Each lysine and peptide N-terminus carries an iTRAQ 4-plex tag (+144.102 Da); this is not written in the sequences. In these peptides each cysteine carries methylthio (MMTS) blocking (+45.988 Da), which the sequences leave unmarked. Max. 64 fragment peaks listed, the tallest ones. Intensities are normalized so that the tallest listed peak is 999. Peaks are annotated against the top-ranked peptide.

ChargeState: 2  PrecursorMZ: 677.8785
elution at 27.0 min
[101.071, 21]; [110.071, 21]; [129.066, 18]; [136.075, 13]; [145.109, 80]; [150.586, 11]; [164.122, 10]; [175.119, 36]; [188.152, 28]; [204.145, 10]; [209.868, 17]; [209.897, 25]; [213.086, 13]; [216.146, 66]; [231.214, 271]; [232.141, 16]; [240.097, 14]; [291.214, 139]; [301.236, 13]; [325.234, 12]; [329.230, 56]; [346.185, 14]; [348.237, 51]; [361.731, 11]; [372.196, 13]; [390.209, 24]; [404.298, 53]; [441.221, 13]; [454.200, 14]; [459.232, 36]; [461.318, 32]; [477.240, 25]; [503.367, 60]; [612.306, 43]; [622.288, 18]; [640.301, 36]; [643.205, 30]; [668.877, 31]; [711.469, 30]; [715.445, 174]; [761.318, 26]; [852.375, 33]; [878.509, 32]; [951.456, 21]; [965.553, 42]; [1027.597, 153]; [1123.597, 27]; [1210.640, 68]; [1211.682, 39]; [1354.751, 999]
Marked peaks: y1 +K (291.214) | y2 +L (404.298) | y3 +V (503.367) | y5 +PD (715.445) | y6 +Y (878.509) | y7 +S (965.553) | y9 +GT (1123.597) | b1 +S (232.141) | b3 +GT (390.209) | b4 +S (477.240) | b5 +Y (640.301) | b7 +PD (852.375) | b8 +V (951.456) | b3-H2O (372.196) | b4-H2O (459.232) | b5-H2O (622.288) | a1 (204.145) | a5 (612.306) | precursor-H2O^2+ (668.877) | precursor (1354.751) | Imm-Y (136.075) | cleaved tag (145.109)
Matches:
* SGTSYPDVLK	99%
Formula: C55[13C]6H99N13[15N]2O19
Mass error: +3.0 ppm
Explained intensity: 63%
Backbone bonds with an ion: 7 of 9
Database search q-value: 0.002
Observed mass: 1353.742 Da
Specificity: one end was not made by the enzyme
Order not fixed by the main ion series: G2-T3, P6-D7

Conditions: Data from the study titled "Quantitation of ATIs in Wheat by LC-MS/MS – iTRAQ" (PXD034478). Organisms in this study: Triticum aestivum and Triticum turgidum subsp. durum. Conditions of this sample: material: wholemeal flour (grain); extract: total extractable protein (50% 1-propanol, Tris-HCl, DTT), tryptic peptides; itraq mix: control cultivar (114, 116) and ATI-silenced line (115, 117). Cleaved with trypsin. The measurements were made on Q Exactive HF.